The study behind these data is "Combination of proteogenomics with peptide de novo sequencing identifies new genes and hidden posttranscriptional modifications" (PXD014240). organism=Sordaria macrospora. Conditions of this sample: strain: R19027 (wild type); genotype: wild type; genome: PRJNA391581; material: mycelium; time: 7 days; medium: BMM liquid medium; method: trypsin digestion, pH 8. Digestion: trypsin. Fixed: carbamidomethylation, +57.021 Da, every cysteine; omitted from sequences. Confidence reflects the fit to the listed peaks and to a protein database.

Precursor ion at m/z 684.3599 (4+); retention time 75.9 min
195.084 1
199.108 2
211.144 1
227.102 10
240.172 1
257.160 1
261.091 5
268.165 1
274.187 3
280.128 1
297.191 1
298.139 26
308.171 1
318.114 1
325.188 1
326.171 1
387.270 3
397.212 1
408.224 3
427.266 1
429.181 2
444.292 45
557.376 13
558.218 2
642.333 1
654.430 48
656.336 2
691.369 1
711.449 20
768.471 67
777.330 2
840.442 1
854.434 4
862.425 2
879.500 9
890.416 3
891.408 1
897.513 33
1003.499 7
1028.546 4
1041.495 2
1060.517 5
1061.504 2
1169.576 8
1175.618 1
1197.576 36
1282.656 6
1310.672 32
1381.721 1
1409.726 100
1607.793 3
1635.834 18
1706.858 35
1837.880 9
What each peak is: y2+ at 274.187 | y3+ at 387.270 | y4+ at 444.292 | y5+ at 557.376 | y6+ at 654.430 | y7+ at 711.449 | y8+ at 768.471 | y9+ at 897.513 | y10+ at 1028.546 | b8+ at 777.330 | b9+ at 890.416 | b10+ at 1003.499 | b11+ at 1060.517 | b12+ at 1197.576 | b13+ at 1310.672 | b14+ at 1409.726 | b16+ at 1635.834 | b17+ at 1706.858 | y2-NH3+ at 257.160 | y4-NH3+ at 427.266 | y9-H2O+ at 879.500 | a9+ at 862.425 | a12+ at 1169.576 | PE-CO internal at 199.108 | PI internal at 211.144 | PE internal at 227.102 | ME internal at 261.091 | GPI internal at 268.165 | PEA-H2O internal at 280.128 | PEA internal at 298.139 | IGH internal at 308.171 | MEG internal at 318.114 | GGPI internal at 325.188 | VPE internal at 326.171 | PEAM internal at 429.181 | PEAME internal at 558.218
Best hit: FSGGSHGFLIGHIVPEAMEGGPIGLVR (99%)
Modified residues: none; Molecular formula: C124H192N34O34S; Mass error: +1.6 ppm; Cleavages seen: 17 of 26; Order not fixed by the main ion series: F1-F8, P15-E16, V26-R27